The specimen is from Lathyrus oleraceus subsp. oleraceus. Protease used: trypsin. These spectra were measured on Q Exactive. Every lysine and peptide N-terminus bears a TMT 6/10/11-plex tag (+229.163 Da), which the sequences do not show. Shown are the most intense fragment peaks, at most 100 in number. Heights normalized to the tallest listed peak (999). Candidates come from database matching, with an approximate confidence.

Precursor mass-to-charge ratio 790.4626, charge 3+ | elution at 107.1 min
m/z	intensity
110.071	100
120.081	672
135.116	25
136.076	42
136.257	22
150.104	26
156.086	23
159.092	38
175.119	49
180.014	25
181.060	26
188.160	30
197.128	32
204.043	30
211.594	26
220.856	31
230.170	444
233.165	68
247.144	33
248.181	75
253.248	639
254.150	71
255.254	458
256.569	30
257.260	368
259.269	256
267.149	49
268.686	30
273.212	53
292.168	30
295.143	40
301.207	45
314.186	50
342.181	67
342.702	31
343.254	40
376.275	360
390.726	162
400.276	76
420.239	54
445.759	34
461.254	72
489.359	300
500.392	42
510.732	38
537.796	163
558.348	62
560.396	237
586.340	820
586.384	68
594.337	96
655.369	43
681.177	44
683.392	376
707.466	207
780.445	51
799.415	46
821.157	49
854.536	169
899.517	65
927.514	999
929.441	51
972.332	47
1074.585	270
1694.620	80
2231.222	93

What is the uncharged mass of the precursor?
Computed: 2368.366 Da. Method: (m/z − 1.00728) × 3.

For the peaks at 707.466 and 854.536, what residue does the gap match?
Peak-to-peak difference 147.070; matches phenylalanine (F), residue mass 147.068.

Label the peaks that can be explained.
927.514	b7
586.340	b4
120.081	imm. F
230.170	intact tag
683.392	b5
376.275	y1
489.359	y2
1074.585	b8
560.396	y3
707.466	y4
854.536	y5
400.276	b2
342.181	int. PPF
899.517	a7
558.348	a4
273.212	a1
780.445	b6
267.149	int. FF-CO
301.207	b1
295.143	int. FF
247.144	int. VF

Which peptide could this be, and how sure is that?
AVGEPPFFLASAVFFAIK - high